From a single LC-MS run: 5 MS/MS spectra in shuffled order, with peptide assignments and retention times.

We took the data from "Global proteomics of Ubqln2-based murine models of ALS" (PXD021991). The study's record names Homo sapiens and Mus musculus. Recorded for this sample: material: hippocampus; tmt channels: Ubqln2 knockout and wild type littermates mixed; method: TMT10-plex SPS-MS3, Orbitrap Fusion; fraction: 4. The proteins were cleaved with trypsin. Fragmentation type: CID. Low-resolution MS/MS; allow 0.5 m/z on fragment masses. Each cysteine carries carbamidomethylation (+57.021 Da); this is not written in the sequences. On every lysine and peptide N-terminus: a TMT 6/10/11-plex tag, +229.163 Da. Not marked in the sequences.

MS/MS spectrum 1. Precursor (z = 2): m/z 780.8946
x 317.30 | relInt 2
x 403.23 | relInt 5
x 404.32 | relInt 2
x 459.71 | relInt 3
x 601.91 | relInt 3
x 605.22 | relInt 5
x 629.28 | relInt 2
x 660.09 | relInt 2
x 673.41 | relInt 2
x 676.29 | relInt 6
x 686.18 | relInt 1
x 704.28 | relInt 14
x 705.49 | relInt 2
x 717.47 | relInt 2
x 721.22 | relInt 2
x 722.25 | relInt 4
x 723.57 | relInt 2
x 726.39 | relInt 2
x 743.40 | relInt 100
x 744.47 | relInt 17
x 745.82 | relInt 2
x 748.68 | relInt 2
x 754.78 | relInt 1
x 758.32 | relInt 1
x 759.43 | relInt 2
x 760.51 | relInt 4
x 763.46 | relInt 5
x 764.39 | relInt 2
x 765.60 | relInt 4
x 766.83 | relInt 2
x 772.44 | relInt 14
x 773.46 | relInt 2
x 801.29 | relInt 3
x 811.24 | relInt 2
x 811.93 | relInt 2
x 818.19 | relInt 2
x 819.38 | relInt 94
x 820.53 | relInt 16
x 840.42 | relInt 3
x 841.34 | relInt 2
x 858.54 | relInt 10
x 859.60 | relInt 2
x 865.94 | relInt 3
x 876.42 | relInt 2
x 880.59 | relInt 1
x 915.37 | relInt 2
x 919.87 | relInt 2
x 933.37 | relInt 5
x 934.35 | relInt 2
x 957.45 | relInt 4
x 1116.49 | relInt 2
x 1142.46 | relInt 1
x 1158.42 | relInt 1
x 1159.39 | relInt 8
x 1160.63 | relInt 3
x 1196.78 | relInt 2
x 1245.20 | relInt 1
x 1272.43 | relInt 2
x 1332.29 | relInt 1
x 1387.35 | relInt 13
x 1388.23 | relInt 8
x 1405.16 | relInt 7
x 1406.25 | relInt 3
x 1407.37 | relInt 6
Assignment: SSSNVNGGPELDR
Chance of being right: 99%
Peak labels:
x 317.30 | relInt 2 | id n/a
x 403.23 | relInt 5 | id y3
x 404.32 | relInt 2 | id n/a
x 459.71 | relInt 3 | id n/a
x 601.91 | relInt 3 | id n/a
x 605.22 | relInt 5 | id b4
x 629.28 | relInt 2 | id n/a
x 660.09 | relInt 2 | id n/a
x 673.41 | relInt 2 | id n/a
x 676.29 | relInt 6 | id a5
x 686.18 | relInt 1 | id n/a
x 704.28 | relInt 14 | id b5
x 705.49 | relInt 2 | id n/a
x 717.47 | relInt 2 | id n/a
x 721.22 | relInt 2 | id n/a
x 722.25 | relInt 4 | id n/a
x 723.57 | relInt 2 | id n/a
x 726.39 | relInt 2 | id y7-NH3
x 743.40 | relInt 100 | id y7
x 744.47 | relInt 17 | id y7 M+1
x 745.82 | relInt 2 | id n/a
x 748.68 | relInt 2 | id n/a
x 754.78 | relInt 1 | id n/a
x 758.32 | relInt 1 | id n/a
x 759.43 | relInt 2 | id n/a
x 760.51 | relInt 4 | id n/a
x 763.46 | relInt 5 | id n/a
x 764.39 | relInt 2 | id n/a
x 765.60 | relInt 4 | id n/a
x 766.83 | relInt 2 | id n/a
x 772.44 | relInt 14 | id n/a
x 773.46 | relInt 2 | id n/a
x 801.29 | relInt 3 | id b6-NH3
x 811.24 | relInt 2 | id n/a
x 811.93 | relInt 2 | id n/a
x 818.19 | relInt 2 | id b6
x 819.38 | relInt 94 | id n/a
x 820.53 | relInt 16 | id n/a
x 840.42 | relInt 3 | id y8-NH3
x 841.34 | relInt 2 | id n/a
x 858.54 | relInt 10 | id b7-NH3
x 859.60 | relInt 2 | id b7-NH3 M+1
x 865.94 | relInt 3 | id n/a
x 876.42 | relInt 2 | id n/a
x 880.59 | relInt 1 | id n/a
x 915.37 | relInt 2 | id n/a
x 919.87 | relInt 2 | id n/a
x 933.37 | relInt 5 | id n/a
x 934.35 | relInt 2 | id n/a
x 957.45 | relInt 4 | id n/a
x 1116.49 | relInt 2 | id n/a
x 1142.46 | relInt 1 | id n/a
x 1158.42 | relInt 1 | id n/a
x 1159.39 | relInt 8 | id n/a
x 1160.63 | relInt 3 | id n/a
x 1196.78 | relInt 2 | id n/a
x 1245.20 | relInt 1 | id n/a
x 1272.43 | relInt 2 | id n/a
x 1332.29 | relInt 1 | id n/a
x 1387.35 | relInt 13 | id n/a
x 1388.23 | relInt 8 | id n/a
x 1405.16 | relInt 7 | id n/a
x 1406.25 | relInt 3 | id n/a
x 1407.37 | relInt 6 | id n/a
Elution time: 24.7 minutes

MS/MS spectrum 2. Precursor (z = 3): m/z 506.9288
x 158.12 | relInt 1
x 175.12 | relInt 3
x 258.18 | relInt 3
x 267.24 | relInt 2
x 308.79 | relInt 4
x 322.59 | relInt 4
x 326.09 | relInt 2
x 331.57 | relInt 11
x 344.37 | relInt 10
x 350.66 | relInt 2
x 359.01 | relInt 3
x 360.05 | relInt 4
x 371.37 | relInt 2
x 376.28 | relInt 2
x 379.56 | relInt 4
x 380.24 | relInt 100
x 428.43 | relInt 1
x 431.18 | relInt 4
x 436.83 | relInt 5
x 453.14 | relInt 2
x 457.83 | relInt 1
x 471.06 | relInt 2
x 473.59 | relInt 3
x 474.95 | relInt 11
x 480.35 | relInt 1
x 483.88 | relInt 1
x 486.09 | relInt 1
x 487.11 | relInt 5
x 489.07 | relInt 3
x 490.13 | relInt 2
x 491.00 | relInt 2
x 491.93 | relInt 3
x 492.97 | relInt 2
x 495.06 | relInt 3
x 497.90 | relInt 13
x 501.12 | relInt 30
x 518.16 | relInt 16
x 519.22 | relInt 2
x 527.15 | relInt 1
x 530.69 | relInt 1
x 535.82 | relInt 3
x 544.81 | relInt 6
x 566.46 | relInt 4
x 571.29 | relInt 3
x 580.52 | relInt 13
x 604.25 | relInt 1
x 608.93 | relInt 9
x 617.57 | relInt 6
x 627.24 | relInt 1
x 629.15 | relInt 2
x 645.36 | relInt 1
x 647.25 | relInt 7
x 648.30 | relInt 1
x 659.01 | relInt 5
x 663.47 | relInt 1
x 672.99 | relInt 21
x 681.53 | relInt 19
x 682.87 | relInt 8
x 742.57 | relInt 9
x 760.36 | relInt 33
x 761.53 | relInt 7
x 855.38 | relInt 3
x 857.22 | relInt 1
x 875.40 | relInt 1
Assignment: EREDLESAGQR
Chance of being right: 99%
Peak labels:
x 158.12 | relInt 1 | id n/a
x 175.12 | relInt 3 | id y1
x 258.18 | relInt 3 | id b2++
x 267.24 | relInt 2 | id n/a
x 308.79 | relInt 4 | id n/a
x 322.59 | relInt 4 | id b3++
x 326.09 | relInt 2 | id n/a
x 331.57 | relInt 11 | id n/a
x 344.37 | relInt 10 | id n/a
x 350.66 | relInt 2 | id n/a
x 359.01 | relInt 3 | id b1
x 360.05 | relInt 4 | id n/a
x 371.37 | relInt 2 | id n/a
x 376.28 | relInt 2 | id n/a
x 379.56 | relInt 4 | id n/a
x 380.24 | relInt 100 | id b4++
x 428.43 | relInt 1 | id n/a
x 431.18 | relInt 4 | id y4
x 436.83 | relInt 5 | id b5++
x 453.14 | relInt 2 | id n/a
x 457.83 | relInt 1 | id n/a
x 471.06 | relInt 2 | id n/a
x 473.59 | relInt 3 | id n/a
x 474.95 | relInt 11 | id n/a
x 480.35 | relInt 1 | id n/a
x 483.88 | relInt 1 | id n/a
x 486.09 | relInt 1 | id n/a
x 487.11 | relInt 5 | id n/a
x 489.07 | relInt 3 | id n/a
x 490.13 | relInt 2 | id n/a
x 491.00 | relInt 2 | id n/a
x 491.93 | relInt 3 | id n/a
x 492.97 | relInt 2 | id n/a
x 495.06 | relInt 3 | id n/a
x 497.90 | relInt 13 | id n/a
x 501.12 | relInt 30 | id n/a
x 518.16 | relInt 16 | id y5
x 519.22 | relInt 2 | id y5 M+1
x 527.15 | relInt 1 | id n/a
x 530.69 | relInt 1 | id n/a
x 535.82 | relInt 3 | id n/a
x 544.81 | relInt 6 | id b7++
x 566.46 | relInt 4 | id n/a
x 571.29 | relInt 3 | id n/a
x 580.52 | relInt 13 | id b8++ or y10++
x 604.25 | relInt 1 | id n/a
x 608.93 | relInt 9 | id b9++
x 617.57 | relInt 6 | id n/a
x 627.24 | relInt 1 | id n/a
x 629.15 | relInt 2 | id n/a
x 645.36 | relInt 1 | id n/a
x 647.25 | relInt 7 | id y6
x 648.30 | relInt 1 | id y6 M+1
x 659.01 | relInt 5 | id n/a
x 663.47 | relInt 1 | id n/a
x 672.99 | relInt 21 | id b10++
x 681.53 | relInt 19 | id n/a
x 682.87 | relInt 8 | id n/a
x 742.57 | relInt 9 | id n/a
x 760.36 | relInt 33 | id y7
x 761.53 | relInt 7 | id y7 M+1
x 855.38 | relInt 3 | id b5-NH3
x 857.22 | relInt 1 | id n/a
x 875.40 | relInt 1 | id y8
Elution time: 11.3 minutes

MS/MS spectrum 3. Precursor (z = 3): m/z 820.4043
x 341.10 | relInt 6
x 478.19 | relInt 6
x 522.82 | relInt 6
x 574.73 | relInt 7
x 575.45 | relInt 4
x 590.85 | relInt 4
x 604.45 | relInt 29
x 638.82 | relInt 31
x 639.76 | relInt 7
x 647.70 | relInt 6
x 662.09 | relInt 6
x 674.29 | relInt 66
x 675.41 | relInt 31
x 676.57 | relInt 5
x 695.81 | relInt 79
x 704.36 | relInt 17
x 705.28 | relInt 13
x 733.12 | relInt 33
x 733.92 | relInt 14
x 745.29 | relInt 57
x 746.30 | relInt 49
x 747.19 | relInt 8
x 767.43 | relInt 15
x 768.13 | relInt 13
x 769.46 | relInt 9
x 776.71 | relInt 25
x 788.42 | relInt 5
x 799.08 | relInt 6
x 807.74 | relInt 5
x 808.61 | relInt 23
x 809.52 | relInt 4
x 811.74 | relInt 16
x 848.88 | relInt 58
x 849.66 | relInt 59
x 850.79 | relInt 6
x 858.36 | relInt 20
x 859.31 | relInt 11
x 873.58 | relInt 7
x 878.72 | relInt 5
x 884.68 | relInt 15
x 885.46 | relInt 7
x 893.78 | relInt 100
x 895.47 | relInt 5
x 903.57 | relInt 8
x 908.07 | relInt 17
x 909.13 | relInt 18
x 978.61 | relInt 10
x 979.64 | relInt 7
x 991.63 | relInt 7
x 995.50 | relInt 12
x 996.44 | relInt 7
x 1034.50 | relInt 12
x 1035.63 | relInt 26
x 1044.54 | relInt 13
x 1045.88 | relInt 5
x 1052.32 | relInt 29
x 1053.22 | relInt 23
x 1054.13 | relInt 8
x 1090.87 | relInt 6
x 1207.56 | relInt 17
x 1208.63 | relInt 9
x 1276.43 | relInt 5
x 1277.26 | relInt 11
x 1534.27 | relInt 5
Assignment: TLMEPDQYSLGSYAPVSESR
Chance of being right: 99%
Peak labels:
x 341.10 | relInt 6 | id n/a
x 478.19 | relInt 6 | id y4
x 522.82 | relInt 6 | id n/a
x 574.73 | relInt 7 | id n/a
x 575.45 | relInt 4 | id n/a
x 590.85 | relInt 4 | id n/a
x 604.45 | relInt 29 | id b8++
x 638.82 | relInt 31 | id n/a
x 639.76 | relInt 7 | id n/a
x 647.70 | relInt 6 | id n/a
x 662.09 | relInt 6 | id n/a
x 674.29 | relInt 66 | id y6
x 675.41 | relInt 31 | id y6 M+1
x 676.57 | relInt 5 | id n/a
x 695.81 | relInt 79 | id n/a
x 704.36 | relInt 17 | id b4
x 705.28 | relInt 13 | id n/a
x 733.12 | relInt 33 | id b11++
x 733.92 | relInt 14 | id n/a
x 745.29 | relInt 57 | id y7
x 746.30 | relInt 49 | id n/a
x 747.19 | relInt 8 | id n/a
x 767.43 | relInt 15 | id b12-H2O++
x 768.13 | relInt 13 | id n/a
x 769.46 | relInt 9 | id n/a
x 776.71 | relInt 25 | id b12++
x 788.42 | relInt 5 | id n/a
x 799.08 | relInt 6 | id n/a
x 807.74 | relInt 5 | id n/a
x 808.61 | relInt 23 | id n/a
x 809.52 | relInt 4 | id n/a
x 811.74 | relInt 16 | id n/a
x 848.88 | relInt 58 | id b13-H2O++
x 849.66 | relInt 59 | id n/a
x 850.79 | relInt 6 | id n/a
x 858.36 | relInt 20 | id b13++
x 859.31 | relInt 11 | id n/a
x 873.58 | relInt 7 | id n/a
x 878.72 | relInt 5 | id n/a
x 884.68 | relInt 15 | id n/a
x 885.46 | relInt 7 | id n/a
x 893.78 | relInt 100 | id b14++
x 895.47 | relInt 5 | id n/a
x 903.57 | relInt 8 | id n/a
x 908.07 | relInt 17 | id n/a
x 909.13 | relInt 18 | id n/a
x 978.61 | relInt 10 | id n/a
x 979.64 | relInt 7 | id n/a
x 991.63 | relInt 7 | id b16++
x 995.50 | relInt 12 | id y9
x 996.44 | relInt 7 | id y9 M+1
x 1034.50 | relInt 12 | id n/a
x 1035.63 | relInt 26 | id n/a
x 1044.54 | relInt 13 | id b7
x 1045.88 | relInt 5 | id n/a
x 1052.32 | relInt 29 | id y10
x 1053.22 | relInt 23 | id y10 M+1
x 1054.13 | relInt 8 | id n/a
x 1090.87 | relInt 6 | id n/a
x 1207.56 | relInt 17 | id b8
x 1208.63 | relInt 9 | id b8 M+1
x 1276.43 | relInt 5 | id n/a
x 1277.26 | relInt 11 | id n/a
x 1534.27 | relInt 5 | id n/a
Elution time: 129.1 minutes

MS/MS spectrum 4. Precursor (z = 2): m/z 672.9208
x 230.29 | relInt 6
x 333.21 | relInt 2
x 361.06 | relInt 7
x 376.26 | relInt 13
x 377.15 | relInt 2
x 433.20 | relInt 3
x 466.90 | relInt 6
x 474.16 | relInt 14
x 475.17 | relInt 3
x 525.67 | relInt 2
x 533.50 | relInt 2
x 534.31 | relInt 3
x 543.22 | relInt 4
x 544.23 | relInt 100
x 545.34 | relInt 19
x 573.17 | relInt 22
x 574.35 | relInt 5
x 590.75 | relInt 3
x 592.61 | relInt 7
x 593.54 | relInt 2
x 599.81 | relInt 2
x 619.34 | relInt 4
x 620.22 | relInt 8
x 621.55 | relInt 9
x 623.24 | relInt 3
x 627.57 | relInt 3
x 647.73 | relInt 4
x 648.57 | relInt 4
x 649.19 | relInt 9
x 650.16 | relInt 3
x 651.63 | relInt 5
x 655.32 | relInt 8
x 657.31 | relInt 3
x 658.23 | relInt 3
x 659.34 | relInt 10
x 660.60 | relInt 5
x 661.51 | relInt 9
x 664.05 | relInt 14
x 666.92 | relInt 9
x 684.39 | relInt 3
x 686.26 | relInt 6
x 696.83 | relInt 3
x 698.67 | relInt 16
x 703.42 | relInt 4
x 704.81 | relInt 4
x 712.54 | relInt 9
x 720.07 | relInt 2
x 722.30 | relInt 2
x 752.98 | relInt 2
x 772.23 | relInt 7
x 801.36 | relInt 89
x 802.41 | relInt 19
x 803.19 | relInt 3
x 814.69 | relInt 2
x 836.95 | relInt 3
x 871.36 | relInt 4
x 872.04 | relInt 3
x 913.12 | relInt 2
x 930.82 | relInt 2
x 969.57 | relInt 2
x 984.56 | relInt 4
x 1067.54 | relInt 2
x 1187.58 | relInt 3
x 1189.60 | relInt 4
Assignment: MLVIDPAK
Chance of being right: 99%
Peak labels:
x 230.29 | relInt 6 | id n/a
x 333.21 | relInt 2 | id a1
x 361.06 | relInt 7 | id b1
x 376.26 | relInt 13 | id y1
x 377.15 | relInt 2 | id y1 M+1
x 433.20 | relInt 3 | id n/a
x 466.90 | relInt 6 | id n/a
x 474.16 | relInt 14 | id b2
x 475.17 | relInt 3 | id b2 M+1
x 525.67 | relInt 2 | id n/a
x 533.50 | relInt 2 | id n/a
x 534.31 | relInt 3 | id n/a
x 543.22 | relInt 4 | id n/a
x 544.23 | relInt 100 | id y3
x 545.34 | relInt 19 | id n/a
x 573.17 | relInt 22 | id b3
x 574.35 | relInt 5 | id b3 M+1
x 590.75 | relInt 3 | id n/a
x 592.61 | relInt 7 | id n/a
x 593.54 | relInt 2 | id n/a
x 599.81 | relInt 2 | id n/a
x 619.34 | relInt 4 | id n/a
x 620.22 | relInt 8 | id n/a
x 621.55 | relInt 9 | id n/a
x 623.24 | relInt 3 | id n/a
x 627.57 | relInt 3 | id n/a
x 647.73 | relInt 4 | id n/a
x 648.57 | relInt 4 | id n/a
x 649.19 | relInt 9 | id n/a
x 650.16 | relInt 3 | id n/a
x 651.63 | relInt 5 | id n/a
x 655.32 | relInt 8 | id n/a
x 657.31 | relInt 3 | id n/a
x 658.23 | relInt 3 | id n/a
x 659.34 | relInt 10 | id y4
x 660.60 | relInt 5 | id n/a
x 661.51 | relInt 9 | id n/a
x 664.05 | relInt 14 | id precursor-H2O++
x 666.92 | relInt 9 | id n/a
x 684.39 | relInt 3 | id n/a
x 686.26 | relInt 6 | id b4
x 696.83 | relInt 3 | id n/a
x 698.67 | relInt 16 | id n/a
x 703.42 | relInt 4 | id n/a
x 704.81 | relInt 4 | id n/a
x 712.54 | relInt 9 | id n/a
x 720.07 | relInt 2 | id n/a
x 722.30 | relInt 2 | id n/a
x 752.98 | relInt 2 | id n/a
x 772.23 | relInt 7 | id y5
x 801.36 | relInt 89 | id b5
x 802.41 | relInt 19 | id b5 M+1
x 803.19 | relInt 3 | id n/a
x 814.69 | relInt 2 | id n/a
x 836.95 | relInt 3 | id n/a
x 871.36 | relInt 4 | id y6
x 872.04 | relInt 3 | id n/a
x 913.12 | relInt 2 | id n/a
x 930.82 | relInt 2 | id n/a
x 969.57 | relInt 2 | id b7
x 984.56 | relInt 4 | id y7
x 1067.54 | relInt 2 | id n/a
x 1187.58 | relInt 3 | id n/a
x 1189.60 | relInt 4 | id n/a
Elution time: 119.5 minutes

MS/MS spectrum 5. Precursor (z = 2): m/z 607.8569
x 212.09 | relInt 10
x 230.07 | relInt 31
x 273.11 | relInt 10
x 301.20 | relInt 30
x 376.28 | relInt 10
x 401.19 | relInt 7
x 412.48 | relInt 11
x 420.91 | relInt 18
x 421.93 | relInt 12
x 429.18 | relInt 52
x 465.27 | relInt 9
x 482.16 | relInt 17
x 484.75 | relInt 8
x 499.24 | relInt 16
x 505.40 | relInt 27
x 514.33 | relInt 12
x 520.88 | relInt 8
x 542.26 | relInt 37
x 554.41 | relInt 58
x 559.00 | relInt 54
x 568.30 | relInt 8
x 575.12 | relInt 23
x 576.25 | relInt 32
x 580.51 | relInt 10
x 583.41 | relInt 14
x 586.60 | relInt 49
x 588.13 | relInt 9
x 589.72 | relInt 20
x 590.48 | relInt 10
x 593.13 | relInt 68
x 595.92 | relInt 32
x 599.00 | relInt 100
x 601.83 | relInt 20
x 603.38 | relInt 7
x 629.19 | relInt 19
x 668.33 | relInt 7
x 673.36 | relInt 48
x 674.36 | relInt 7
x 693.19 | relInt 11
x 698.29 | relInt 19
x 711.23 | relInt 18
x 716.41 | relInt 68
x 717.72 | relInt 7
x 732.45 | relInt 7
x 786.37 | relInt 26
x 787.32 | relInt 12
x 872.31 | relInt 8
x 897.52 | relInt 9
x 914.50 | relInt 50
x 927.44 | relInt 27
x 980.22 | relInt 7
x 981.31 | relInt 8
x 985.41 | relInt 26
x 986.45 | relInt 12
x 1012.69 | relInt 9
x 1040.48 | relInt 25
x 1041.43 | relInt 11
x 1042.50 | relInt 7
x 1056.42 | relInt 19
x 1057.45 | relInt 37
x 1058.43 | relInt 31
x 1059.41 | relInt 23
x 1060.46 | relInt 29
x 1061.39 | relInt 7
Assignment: AQISSPNLR
Chance of being right: 99%
Peak labels:
x 212.09 | relInt 10 | id n/a
x 230.07 | relInt 31 | id n/a
x 273.11 | relInt 10 | id a1
x 301.20 | relInt 30 | id b1
x 376.28 | relInt 10 | id n/a
x 401.19 | relInt 7 | id a2
x 412.48 | relInt 11 | id n/a
x 420.91 | relInt 18 | id n/a
x 421.93 | relInt 12 | id n/a
x 429.18 | relInt 52 | id b2
x 465.27 | relInt 9 | id n/a
x 482.16 | relInt 17 | id n/a
x 484.75 | relInt 8 | id n/a
x 499.24 | relInt 16 | id y4
x 505.40 | relInt 27 | id n/a
x 514.33 | relInt 12 | id a3
x 520.88 | relInt 8 | id n/a
x 542.26 | relInt 37 | id b3
x 554.41 | relInt 58 | id n/a
x 559.00 | relInt 54 | id n/a
x 568.30 | relInt 8 | id y5-H2O
x 575.12 | relInt 23 | id n/a
x 576.25 | relInt 32 | id n/a
x 580.51 | relInt 10 | id n/a
x 583.41 | relInt 14 | id n/a
x 586.60 | relInt 49 | id n/a
x 588.13 | relInt 9 | id n/a
x 589.72 | relInt 20 | id n/a
x 590.48 | relInt 10 | id n/a
x 593.13 | relInt 68 | id n/a
x 595.92 | relInt 32 | id n/a
x 599.00 | relInt 100 | id precursor-H2O++
x 601.83 | relInt 20 | id n/a
x 603.38 | relInt 7 | id n/a
x 629.19 | relInt 19 | id n/a
x 668.33 | relInt 7 | id n/a
x 673.36 | relInt 48 | id y6
x 674.36 | relInt 7 | id y6 M+1
x 693.19 | relInt 11 | id n/a
x 698.29 | relInt 19 | id b5-H2O
x 711.23 | relInt 18 | id n/a
x 716.41 | relInt 68 | id b5
x 717.72 | relInt 7 | id n/a
x 732.45 | relInt 7 | id n/a
x 786.37 | relInt 26 | id y7
x 787.32 | relInt 12 | id y7 M+1
x 872.31 | relInt 8 | id n/a
x 897.52 | relInt 9 | id n/a
x 914.50 | relInt 50 | id y8
x 927.44 | relInt 27 | id b7
x 980.22 | relInt 7 | id n/a
x 981.31 | relInt 8 | id n/a
x 985.41 | relInt 26 | id n/a
x 986.45 | relInt 12 | id n/a
x 1012.69 | relInt 9 | id n/a
x 1040.48 | relInt 25 | id b8
x 1041.43 | relInt 11 | id b8 M+1
x 1042.50 | relInt 7 | id n/a
x 1056.42 | relInt 19 | id n/a
x 1057.45 | relInt 37 | id n/a
x 1058.43 | relInt 31 | id n/a
x 1059.41 | relInt 23 | id n/a
x 1060.46 | relInt 29 | id n/a
x 1061.39 | relInt 7 | id n/a
Elution time: 45.9 minutes